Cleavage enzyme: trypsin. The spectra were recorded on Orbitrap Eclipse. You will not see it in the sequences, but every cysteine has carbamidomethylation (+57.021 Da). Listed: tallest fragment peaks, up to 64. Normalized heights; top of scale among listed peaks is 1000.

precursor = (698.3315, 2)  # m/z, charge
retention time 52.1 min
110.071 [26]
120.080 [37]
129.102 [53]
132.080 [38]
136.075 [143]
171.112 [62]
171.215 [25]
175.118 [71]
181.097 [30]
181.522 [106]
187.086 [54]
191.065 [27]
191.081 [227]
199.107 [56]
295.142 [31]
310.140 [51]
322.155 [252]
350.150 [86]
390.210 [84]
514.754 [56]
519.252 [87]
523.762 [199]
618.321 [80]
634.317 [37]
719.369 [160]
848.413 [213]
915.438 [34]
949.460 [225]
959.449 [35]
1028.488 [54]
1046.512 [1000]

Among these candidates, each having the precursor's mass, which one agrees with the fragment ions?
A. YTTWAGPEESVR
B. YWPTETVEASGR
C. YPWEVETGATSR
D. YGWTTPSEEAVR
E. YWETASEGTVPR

YWPTETVEASGR, option B. Count the b and y ions that match: 1 for A, 10 for B, 2 for C, 1 for D and 4 for E.

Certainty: 0.99
Peak assignments: 1046.512 y10 | 322.155 a2 | 949.460 y9 | 848.413 y8 | 523.762 y10++ | 719.369 y7 | 136.075 imm Y | 519.252 y5 | 350.150 b2 | 390.210 y4 | 618.321 y6 | 175.118 y1 | 171.112 internal-PT-CO | 199.107 internal-PT | 514.754 y10-H2O++ | 181.097 internal-PT-H2O